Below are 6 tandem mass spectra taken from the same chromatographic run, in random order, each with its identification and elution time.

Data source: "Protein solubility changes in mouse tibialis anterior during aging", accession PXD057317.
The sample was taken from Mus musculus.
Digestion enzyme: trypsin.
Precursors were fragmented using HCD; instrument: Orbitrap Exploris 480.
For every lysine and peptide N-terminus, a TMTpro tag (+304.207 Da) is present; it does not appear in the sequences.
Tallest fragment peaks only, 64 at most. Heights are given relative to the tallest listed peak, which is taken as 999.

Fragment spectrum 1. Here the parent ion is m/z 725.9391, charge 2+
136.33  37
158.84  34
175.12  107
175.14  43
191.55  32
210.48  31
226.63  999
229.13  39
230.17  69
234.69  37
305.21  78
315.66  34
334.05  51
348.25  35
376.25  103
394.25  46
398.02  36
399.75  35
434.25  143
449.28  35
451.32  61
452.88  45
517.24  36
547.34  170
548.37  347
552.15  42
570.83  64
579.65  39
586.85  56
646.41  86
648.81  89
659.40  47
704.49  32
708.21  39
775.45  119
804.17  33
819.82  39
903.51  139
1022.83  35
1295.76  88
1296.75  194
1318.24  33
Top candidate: EIVEQPK
Confidence in the match: 0.99
Assigned peaks:
  451.32 y1
  548.37 y2
  434.25 b1
  547.34 b2
  646.41 b3
  775.45 b4
  903.51 b5
  659.40 y3-NH3
  305.21 intact tag
Eluted at 53.3 min

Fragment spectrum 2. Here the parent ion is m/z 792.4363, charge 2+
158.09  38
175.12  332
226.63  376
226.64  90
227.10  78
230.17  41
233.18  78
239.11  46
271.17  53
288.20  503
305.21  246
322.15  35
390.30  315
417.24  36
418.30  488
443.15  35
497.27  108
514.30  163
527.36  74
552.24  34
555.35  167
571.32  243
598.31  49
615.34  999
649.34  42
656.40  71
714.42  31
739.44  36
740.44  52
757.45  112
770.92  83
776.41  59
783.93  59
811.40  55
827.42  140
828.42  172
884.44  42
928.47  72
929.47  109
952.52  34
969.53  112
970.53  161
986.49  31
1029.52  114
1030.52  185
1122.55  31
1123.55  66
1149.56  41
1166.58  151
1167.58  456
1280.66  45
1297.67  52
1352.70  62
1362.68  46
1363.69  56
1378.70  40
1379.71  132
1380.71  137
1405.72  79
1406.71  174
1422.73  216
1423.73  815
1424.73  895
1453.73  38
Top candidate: IHTTPDTPEIR
Confidence in the match: 0.99
Assigned peaks:
  175.12 y1
  288.20 y2
  417.24 y3
  514.30 y4
  615.34 y5
  827.42 y7
  928.47 y8
  1029.52 y9
  1166.58 y10
  418.30 b1
  555.35 b2
  656.40 b3
  757.45 b4
  969.53 b6
  158.09 y1-NH3
  271.17 y2-NH3
  497.27 y4-NH3
  598.31 y5-NH3
  1149.56 y10-NH3
  739.44 b4-H2O
  390.30 a1
  527.36 a2
  227.10 PE internal
  239.11 HT internal
  305.21 intact tag
Eluted at 44.6 min

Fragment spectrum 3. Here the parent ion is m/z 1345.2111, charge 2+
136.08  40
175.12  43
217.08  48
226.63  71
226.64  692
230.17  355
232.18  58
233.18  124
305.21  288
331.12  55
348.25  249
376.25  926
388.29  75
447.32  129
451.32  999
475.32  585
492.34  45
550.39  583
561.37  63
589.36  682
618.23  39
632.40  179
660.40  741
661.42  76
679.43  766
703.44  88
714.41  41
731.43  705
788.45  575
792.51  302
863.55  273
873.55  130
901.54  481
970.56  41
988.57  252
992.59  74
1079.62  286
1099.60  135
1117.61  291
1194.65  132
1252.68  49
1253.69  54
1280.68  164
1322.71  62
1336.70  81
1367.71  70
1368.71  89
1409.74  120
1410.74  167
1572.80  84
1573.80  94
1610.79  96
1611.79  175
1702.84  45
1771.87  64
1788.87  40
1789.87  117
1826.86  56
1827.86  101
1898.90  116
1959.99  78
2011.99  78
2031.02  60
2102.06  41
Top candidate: AVNAAGLSEYSQDSEAIEVK
Confidence in the match: 0.99
Assigned peaks:
  451.32 y1
  550.39 y2
  679.43 y3
  792.51 y4
  863.55 y5
  992.59 y6
  1079.62 y7
  1194.65 y8
  1322.71 y9
  1409.74 y10
  1572.80 y11
  1788.87 y13
  376.25 b1
  475.32 b2
  589.36 b3
  660.40 b4
  731.43 b5
  788.45 b6
  901.54 b7
  988.57 b8
  1117.61 b9
  1280.68 b10
  1367.71 b11
  1610.79 b13
  1826.86 b15
  661.42 y3-H2O
  2011.99 y16-H2O
  714.41 b5-NH3
  970.56 b8-H2O
  1099.60 b9-H2O
  348.25 a1
  447.32 a2
  561.37 a3
  632.40 a4
  703.44 a5
  873.55 a7
  1252.68 a10
  1336.70 p-NH3^2
  217.08 SE internal
  331.12 SQD internal
  136.08 imm(Y)
  305.21 intact tag
  1253.69 a10 13C
  1368.71 b11 13C
  1410.74 y10 13C
  1573.80 y11 13C
  1611.79 b13 13C
  1827.86 b15 13C
Eluted at 89.7 min

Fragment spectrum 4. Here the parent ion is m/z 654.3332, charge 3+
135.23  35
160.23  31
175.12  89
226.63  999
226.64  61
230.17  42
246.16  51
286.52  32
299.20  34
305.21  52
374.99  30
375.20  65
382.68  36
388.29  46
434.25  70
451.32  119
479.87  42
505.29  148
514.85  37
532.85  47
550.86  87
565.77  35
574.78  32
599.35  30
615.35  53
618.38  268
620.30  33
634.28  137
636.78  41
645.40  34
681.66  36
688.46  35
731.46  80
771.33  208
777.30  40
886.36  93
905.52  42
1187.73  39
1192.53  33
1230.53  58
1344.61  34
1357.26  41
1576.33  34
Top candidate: EALLSSAVDHGSDEAR
Confidence in the match: 0.99
Assigned peaks:
  175.12 y1
  246.16 y2
  375.20 y3
  634.28 y6
  771.33 y7
  886.36 y8
  1230.53 y12
  434.25 b1
  505.29 b2
  618.38 b3
  731.46 b4
  905.52 b6
  305.21 intact tag
Eluted at 69.1 min

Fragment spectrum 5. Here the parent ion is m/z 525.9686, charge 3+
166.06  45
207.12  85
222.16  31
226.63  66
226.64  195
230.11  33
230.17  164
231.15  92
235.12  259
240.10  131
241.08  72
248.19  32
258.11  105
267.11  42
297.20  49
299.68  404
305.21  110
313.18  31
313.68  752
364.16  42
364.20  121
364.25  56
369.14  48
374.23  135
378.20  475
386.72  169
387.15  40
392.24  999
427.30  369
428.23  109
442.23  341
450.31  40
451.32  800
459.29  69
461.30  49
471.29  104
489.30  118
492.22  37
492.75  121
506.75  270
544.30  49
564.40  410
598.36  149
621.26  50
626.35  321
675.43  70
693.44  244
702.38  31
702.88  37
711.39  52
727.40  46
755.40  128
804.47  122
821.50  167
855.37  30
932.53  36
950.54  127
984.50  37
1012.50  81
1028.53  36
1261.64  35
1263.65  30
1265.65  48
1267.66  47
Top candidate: SPHEQEIK
Confidence in the match: 0.99
Assigned peaks:
  451.32 y1
  564.40 y2
  693.44 y3
  821.50 y4
  950.54 y5
  544.30 y6^2
  392.24 b1
  489.30 b2
  626.35 b3
  313.68 b3^2
  755.40 b4
  378.20 b4^2
  442.23 b5^2
  1012.50 b6
  506.75 b6^2
  675.43 y3-H2O
  804.47 y4-NH3
  932.53 y5-H2O
  471.29 b2-H2O
  364.25 a1
  461.30 a2
  598.36 a3
  727.40 a4
  984.50 a6
  207.12 PH-CO internal
  230.11 EQ-CO internal
  235.12 PH internal
  240.10 EQ-H2O internal
  258.11 EQ internal
  267.11 HE internal
  364.16 PHE internal
  369.14 EQE-H2O internal
  387.15 EQE internal
  492.22 PHEQ internal
  621.26 PHEQE internal
  305.21 intact tag
Eluted at 22.5 min

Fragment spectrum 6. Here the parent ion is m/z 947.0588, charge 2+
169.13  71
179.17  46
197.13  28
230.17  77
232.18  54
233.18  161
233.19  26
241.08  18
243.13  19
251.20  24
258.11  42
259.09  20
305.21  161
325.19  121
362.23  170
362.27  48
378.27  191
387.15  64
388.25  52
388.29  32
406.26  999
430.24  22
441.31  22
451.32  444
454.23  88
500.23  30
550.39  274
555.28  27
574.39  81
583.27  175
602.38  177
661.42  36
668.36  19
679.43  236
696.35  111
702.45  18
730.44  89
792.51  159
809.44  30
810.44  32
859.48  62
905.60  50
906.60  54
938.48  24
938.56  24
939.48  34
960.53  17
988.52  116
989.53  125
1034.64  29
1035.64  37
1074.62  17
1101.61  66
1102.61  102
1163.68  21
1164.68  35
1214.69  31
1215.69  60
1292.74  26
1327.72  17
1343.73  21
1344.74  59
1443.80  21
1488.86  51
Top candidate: TPVQEEIIEVK
Confidence in the match: 0.99
Assigned peaks:
  451.32 y1
  550.39 y2
  679.43 y3
  792.51 y4
  905.60 y5
  1034.64 y6
  1163.68 y7
  406.26 b1
  602.38 b3
  730.44 b4
  859.48 b5
  988.52 b6
  1101.61 b7
  1214.69 b8
  1343.73 b9
  661.42 y3-H2O
  378.27 a1
  574.39 a3
  702.45 a4
  960.53 a6
  169.13 PV-CO internal
  197.13 PV internal
  241.08 EE-H2O internal
  243.13 EI internal
  258.11 QE internal
  259.09 EE internal
  325.19 PVQ internal
  387.15 QEE internal
  454.23 PVQE internal
  500.23 QEEI internal
  583.27 PVQEE internal
  696.35 PVQEEI internal
  305.21 intact tag
  906.60 y5 13C
  989.53 b6 13C
  1035.64 y6 13C
Eluted at 89.3 min